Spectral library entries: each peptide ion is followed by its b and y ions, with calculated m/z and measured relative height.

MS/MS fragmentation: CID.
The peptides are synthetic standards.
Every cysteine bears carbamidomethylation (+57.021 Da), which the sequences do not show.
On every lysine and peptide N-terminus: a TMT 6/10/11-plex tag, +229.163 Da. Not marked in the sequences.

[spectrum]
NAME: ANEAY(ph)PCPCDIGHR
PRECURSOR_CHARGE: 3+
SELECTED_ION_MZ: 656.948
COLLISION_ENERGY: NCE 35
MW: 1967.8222
241.645, 1% y4++
301.207, 3% b1+
369.199, 9% y3+
379.174, 1% y6++
415.250, 2% b2+
427.701, 37% y7++
482.283, 17% y4+
507.716, 6% y8++
544.293, 10% b3+
556.242, 100% y9++
597.310, 16% y5+
615.330, 36% b4+
677.757, 5% y10++
713.276, 4% y11++
757.341, 5% y6+
834.818, 2% y13++
854.394, 45% y7+
858.360, 84% b5+
897.863, 8% b13++
955.412, 2% b6+
1014.424, 4% y8+
1111.477, 12% y9+
1115.443, 17% b7+

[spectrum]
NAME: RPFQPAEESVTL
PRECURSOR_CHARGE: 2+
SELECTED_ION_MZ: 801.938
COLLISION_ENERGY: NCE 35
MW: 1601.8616
233.150, 2% y2+
386.271, 10% b1+
463.774, 5% b6++
528.295, 20% b7++
592.817, 43% b8++
630.393, 3% b3+
636.333, 100% b9++
677.335, 20% y6+
685.867, 87% b10++
736.391, 85% b11++
758.451, 25% b4+
845.425, 8% y8+
926.541, 5% b6+
1055.583, 9% b7+
1184.626, 7% b8+
1217.605, 5% y11+
1271.658, 8% b9+
1370.727, 14% b10+

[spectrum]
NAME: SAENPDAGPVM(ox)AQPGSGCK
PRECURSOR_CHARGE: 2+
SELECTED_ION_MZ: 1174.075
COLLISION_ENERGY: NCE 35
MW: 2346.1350
517.282, 16% b3+
593.328, 6% y3+
631.325, 28% b4+
680.360, 3% y4+
728.378, 3% b5+
737.381, 3% y5+
834.434, 100% y6+
843.405, 78% b6+
914.442, 28% b7+
915.937, 6% y16++
962.493, 9% y7+
971.463, 19% b8+
1033.530, 12% y8+
1314.620, 9% b11+
1376.686, 12% y11+
1385.657, 9% b12+
1433.708, 19% y12+
1504.745, 47% y13+
1513.715, 44% b13+
1716.825, 22% y15+
1830.868, 3% y16+

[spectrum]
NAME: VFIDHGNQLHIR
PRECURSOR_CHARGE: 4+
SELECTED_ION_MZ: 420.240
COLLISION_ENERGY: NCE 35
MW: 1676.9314
175.119, 13% y1+
213.135, 13% y3++
222.806, 2% y5+++
269.677, 5% y4++
288.203, 33% y2+
325.514, 100% y8+++
329.239, 9% b1+
333.706, 1% y5++
363.856, 18% y9+++
390.727, 6% y6++
401.551, 3% y10+++
425.262, 56% y3+
449.753, 10% b6++
450.574, 4% y11+++
464.252, 13% b10+++
476.307, 36% b2+
487.768, 25% y8++
501.947, 3% b11+++
506.774, 25% b7++
538.346, 12% y4+
545.281, 24% y9++
570.804, 89% b8++
589.391, 12% b3+
601.823, 2% y10++
627.346, 17% b9++
666.405, 5% y5+
675.357, 3% y11++
695.875, 1% b10++
704.418, 34% b4+
780.448, 1% y6+
837.469, 4% y7+

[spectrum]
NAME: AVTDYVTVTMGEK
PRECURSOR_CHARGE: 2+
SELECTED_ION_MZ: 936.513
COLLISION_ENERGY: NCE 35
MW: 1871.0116
301.207, 12% b1+
376.276, 29% y1+
400.276, 17% b2+
501.323, 8% b3+
505.318, 7% y2+
562.340, 23% y3+
616.350, 100% b4+
693.380, 25% y4+
779.414, 45% b5+
794.428, 67% y5+
878.482, 52% b6+
893.496, 25% y6+
979.530, 21% b7+
994.544, 59% y7+
1078.598, 17% b8+
1093.612, 27% y8+
1179.646, 12% b9+
1256.676, 84% y9+
1310.686, 3% b10+
1367.708, 6% b11+
1371.703, 12% y10+
1472.750, 22% y11+
1496.750, 11% b12+
1571.819, 10% y12+

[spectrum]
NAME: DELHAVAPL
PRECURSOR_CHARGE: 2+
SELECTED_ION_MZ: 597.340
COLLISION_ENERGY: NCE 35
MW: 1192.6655
229.155, 29% y2+
300.192, 10% y3+
362.695, 10% b4++
398.214, 27% b5++
399.260, 1% y4+
447.748, 42% b6++
474.240, 4% b2+
483.266, 100% b7++
531.793, 5% b8++
587.324, 4% b3+
724.383, 5% b4+
795.420, 6% b5+
894.488, 24% b6+
965.525, 53% b7+